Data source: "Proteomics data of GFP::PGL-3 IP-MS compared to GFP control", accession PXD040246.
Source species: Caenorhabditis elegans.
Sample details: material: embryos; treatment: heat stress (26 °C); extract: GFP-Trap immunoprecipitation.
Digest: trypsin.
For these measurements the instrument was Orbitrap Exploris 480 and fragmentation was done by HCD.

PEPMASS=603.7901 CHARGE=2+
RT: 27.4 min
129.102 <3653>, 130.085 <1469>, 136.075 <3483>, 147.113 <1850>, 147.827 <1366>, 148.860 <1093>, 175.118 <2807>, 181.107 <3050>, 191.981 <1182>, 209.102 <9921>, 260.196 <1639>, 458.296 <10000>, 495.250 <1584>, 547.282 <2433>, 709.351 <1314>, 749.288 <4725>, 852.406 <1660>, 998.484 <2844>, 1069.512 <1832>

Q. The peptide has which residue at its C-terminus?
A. Lysine, written K.

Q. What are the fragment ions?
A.
458.296,y4
209.102,b2
749.288,b6
129.102,y1-H2O
136.075,imm Y
181.107,a2
998.484,y8
147.113,y1
1069.512,y9
260.196,y2
130.085,y1-NH3

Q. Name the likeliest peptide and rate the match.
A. {"HAFYDDPTLK": 0.99}

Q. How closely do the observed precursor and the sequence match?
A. Compared with the calculated m/z (603.7931), the error amounts to -5.0 ppm.

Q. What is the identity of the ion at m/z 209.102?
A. Peak at m/z 209.102, assigned b2: the first 2 residues (HA), charge 1+.

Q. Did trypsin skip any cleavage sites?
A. None were missed.

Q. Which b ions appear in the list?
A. b2 and b6.